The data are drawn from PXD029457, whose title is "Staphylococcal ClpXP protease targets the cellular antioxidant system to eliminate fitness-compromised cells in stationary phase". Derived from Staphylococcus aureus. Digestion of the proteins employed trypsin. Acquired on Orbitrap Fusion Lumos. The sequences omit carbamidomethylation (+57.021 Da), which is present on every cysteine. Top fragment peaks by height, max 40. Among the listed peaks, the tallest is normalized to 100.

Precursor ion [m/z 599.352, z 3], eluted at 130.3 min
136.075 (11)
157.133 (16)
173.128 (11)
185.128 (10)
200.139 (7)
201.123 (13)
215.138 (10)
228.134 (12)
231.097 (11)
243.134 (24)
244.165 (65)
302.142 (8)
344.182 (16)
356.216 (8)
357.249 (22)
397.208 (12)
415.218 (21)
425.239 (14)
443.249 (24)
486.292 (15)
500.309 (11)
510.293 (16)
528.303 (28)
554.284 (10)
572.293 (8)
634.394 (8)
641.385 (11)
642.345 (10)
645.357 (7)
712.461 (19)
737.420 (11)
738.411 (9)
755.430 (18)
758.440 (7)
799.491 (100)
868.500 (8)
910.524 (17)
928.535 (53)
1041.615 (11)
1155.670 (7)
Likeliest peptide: LATEIINLESILELPK [99%]
Modified residues: none
Matched intensity: 86%
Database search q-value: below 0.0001
Protein match: Fructose-1,6-bisphosphatase class 3 (fbp, Q99RB9)
Location: 27-42
Species: Staphylococcus aureus
Measured neutral mass: 1795.034 Da
Residues the ladder does not order: L1-A2, T3-E4, P15-K16
Fragment annotation:
ion	m/z
a2	157.13
int(SI-CO)	173.13
b2	185.13
int(IN-CO)	200.14
int(SI)	201.12
int(EI-CO)	215.14
int(IN)	228.13
int(TE)	231.10
int(EI)	243.13
y2	244.17
int(TEI)	344.18
int(EII)	356.22
y3	357.25
b4-H2O	397.21
b4	415.22
int(LESI)	443.25
y4	486.29
a5	500.31
b5-H2O	510.29
b5	528.30
b6	641.39
y6	712.46
b7-H2O	737.42
b7	755.43
y7	799.49
y8-H2O	910.52
y8	928.54
y9	1041.62
y10	1155.67